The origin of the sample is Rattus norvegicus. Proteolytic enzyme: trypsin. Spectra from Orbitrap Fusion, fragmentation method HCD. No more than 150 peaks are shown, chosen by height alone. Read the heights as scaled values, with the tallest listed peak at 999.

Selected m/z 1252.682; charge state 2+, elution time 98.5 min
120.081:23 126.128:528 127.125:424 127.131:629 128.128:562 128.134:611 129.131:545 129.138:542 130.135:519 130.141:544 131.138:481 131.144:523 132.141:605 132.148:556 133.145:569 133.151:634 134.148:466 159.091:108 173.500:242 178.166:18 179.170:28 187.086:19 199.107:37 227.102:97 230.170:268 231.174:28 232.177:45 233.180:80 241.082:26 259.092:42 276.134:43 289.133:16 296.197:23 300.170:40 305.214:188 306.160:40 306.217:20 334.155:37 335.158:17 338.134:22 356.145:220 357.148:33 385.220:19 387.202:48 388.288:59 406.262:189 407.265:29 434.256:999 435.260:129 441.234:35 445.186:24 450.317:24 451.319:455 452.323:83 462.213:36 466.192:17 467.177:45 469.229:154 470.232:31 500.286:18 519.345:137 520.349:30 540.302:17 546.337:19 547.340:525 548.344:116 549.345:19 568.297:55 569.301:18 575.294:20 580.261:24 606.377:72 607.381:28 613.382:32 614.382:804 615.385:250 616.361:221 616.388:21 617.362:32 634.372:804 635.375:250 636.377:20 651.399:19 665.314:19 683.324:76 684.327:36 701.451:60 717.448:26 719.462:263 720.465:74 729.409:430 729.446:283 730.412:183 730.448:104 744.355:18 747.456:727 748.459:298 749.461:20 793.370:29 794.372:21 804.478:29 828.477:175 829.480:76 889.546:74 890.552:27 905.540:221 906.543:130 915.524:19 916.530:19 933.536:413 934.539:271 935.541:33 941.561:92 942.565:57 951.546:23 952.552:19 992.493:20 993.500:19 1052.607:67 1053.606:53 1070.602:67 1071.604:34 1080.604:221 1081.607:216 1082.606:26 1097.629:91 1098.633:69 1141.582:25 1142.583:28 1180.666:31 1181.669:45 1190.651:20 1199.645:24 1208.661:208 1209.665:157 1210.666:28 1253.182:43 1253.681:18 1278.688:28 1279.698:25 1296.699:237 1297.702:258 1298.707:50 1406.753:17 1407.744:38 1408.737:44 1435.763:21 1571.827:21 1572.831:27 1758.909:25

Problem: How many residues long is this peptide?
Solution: The peptide is 15 residues long.

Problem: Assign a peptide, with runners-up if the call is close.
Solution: (+304.21)-EISLWFQPEELVDYK(+304.21)
Probability correct: 0.99

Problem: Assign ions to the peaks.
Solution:
- 451.319: y1
- 614.382: y2
- 729.409: y3
- 828.477: y4
- 941.561: y5
- 1070.602: y6
- 1199.645: y7
- 1296.699: y8
- 1571.827: y10
- 434.256: b1
- 547.340: b2
- 634.372: b3
- 747.456: b4
- 933.536: b5
- 1080.604: b6
- 1208.661: b7
- 1278.688: y8-18
- 1406.753: y9-18
- 616.361: b3-18
- 729.446: b4-18
- 915.524: b5-18
- 1190.651: b7-18
- 406.262: a1
- 519.345: a2
- 606.377: a3
- 719.462: a4
- 905.540: a5
- 1052.607: a6
- 1180.666: a7
- 199.107: PE-28 internal
- 227.102: PE internal
- 241.082: EE-18 internal
- 259.092: EE internal
- 276.134: FQ internal
- 300.170: LW internal
- 306.160: WF-28 internal
- 334.155: WF internal
- 338.134: PEE-18 internal
- 356.145: PEE internal
- 387.202: SLW internal
- 462.213: WFQ internal
- 469.229: PEEL internal
- 500.286: ISLW internal
- 568.297: PEELV internal
- 575.294: LWFQ internal
- 683.324: PEELVD internal
- 120.081: imm(F)
- 159.091: imm(W)
- 305.214: whole tag
- 126.128: reporter ion
- 127.125: reporter ion
- 127.131: reporter ion
- 128.128: reporter ion
- 128.134: reporter ion
- 129.131: reporter ion
- 129.138: reporter ion
- 130.135: reporter ion
- 130.141: reporter ion
- 131.138: reporter ion
- 131.144: reporter ion
- 132.141: reporter ion
- 132.148: reporter ion
- 133.145: reporter ion
- 133.151: reporter ion
- 134.148: reporter ion
- 306.217: whole tag+i
- 335.158: WF internal+i
- 357.148: PEE internal+i
- 407.265: a1+i
- 435.260: b1+i
- 452.323: y1+i
- 470.232: PEEL internal+i
- 520.349: a2+i
- 548.344: b2+i
- 549.345: b2+2i
- 569.301: PEELV internal+i
- 607.381: a3+i
- 615.385: y2+i
- 616.388: y2+2i
- 617.362: b3-18+i
- 635.375: b3+i
- 636.377: b3+2i
- 684.327: PEELVD internal+i
- 720.465: a4+i
- 730.412: y3+i
- 730.448: b4-18+i
- 748.459: b4+i
- 749.461: b4+2i
- 829.480: y4+i
- 906.543: a5+i
- 916.530: b5-18+i
- 934.539: b5+i
- 935.541: b5+2i
- 942.565: y5+i
- 1053.606: a6+i
- 1071.604: y6+i
- 1081.607: b6+i
- 1082.606: b6+2i
- 1181.669: a7+i
- 1209.665: b7+i
- 1210.666: b7+2i
- 1279.698: y8-18+i
- 1297.702: y8+i
- 1298.707: y8+2i
- 1572.831: y10+i

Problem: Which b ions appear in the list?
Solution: b1, b2, b3, b4, b5, b6 and b7.

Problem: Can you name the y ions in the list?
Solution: y1, y2, y3, y4, y5, y6, y7, y8 and y10.